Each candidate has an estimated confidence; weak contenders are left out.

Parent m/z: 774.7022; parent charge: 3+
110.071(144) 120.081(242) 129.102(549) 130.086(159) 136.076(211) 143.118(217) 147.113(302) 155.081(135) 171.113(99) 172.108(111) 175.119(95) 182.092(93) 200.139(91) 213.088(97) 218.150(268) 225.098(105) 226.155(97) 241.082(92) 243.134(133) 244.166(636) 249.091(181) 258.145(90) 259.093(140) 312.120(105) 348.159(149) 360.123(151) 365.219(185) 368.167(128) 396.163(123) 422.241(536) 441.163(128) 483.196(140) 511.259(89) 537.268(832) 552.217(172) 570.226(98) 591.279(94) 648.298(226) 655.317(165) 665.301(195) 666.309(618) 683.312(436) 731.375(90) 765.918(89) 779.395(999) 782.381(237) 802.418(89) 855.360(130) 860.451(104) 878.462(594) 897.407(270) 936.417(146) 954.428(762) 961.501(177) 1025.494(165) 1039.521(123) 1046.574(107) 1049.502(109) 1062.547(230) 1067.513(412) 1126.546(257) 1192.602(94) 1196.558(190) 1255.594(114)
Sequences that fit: {"GNSHSSIVDGLETM[Oxidation]VLEN[Deamidated]GFAK": "very high, 99%"}
Modified residues: oxidation on M14 and deamidation on N18
Elemental formula: C98H156N26O37S
Matched intensity: 79%
Observed mass: 2321.085 Da
Ion assignments: 110.071 [imm. H], 120.081 [imm. F], 129.102 [y1-H2O], 130.086 [y1-NH3], 143.118 [internal GL-CO], 147.113 [y1], 171.113 [internal GL], 200.139 [y2-H2O], 218.150 [y2], 225.098 [internal SH], 243.134 [internal LE], 249.091 [internal TM[Oxidation]], 348.159 [internal TM[Oxidation]V], 365.219 [y3], 368.167 [a4], 396.163 [b4], 422.241 [y4], 483.196 [b5], 537.268 [y5], 552.217 [b6-H2O], 570.226 [b6], 648.298 [y6-H2O], 655.317 [a7], 665.301 [b7-H2O], 666.309 [y6], 683.312 [b7], 779.395 [y7], 782.381 [b8], 860.451 [y8-H2O], 878.462 [y8], 897.407 [b9], 936.417 [b10-H2O], 954.428 [b10], 961.501 [y9-CH4SO], 1025.494 [y9], 1039.521 [a11], 1049.502 [b11-H2O], 1062.547 [y10-CH4SO], 1067.513 [b11], 1126.546 [y10], 1196.558 [b12], 1255.594 [y11]

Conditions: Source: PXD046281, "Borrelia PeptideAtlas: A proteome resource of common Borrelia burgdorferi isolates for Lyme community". Sample from Borreliella burgdorferi.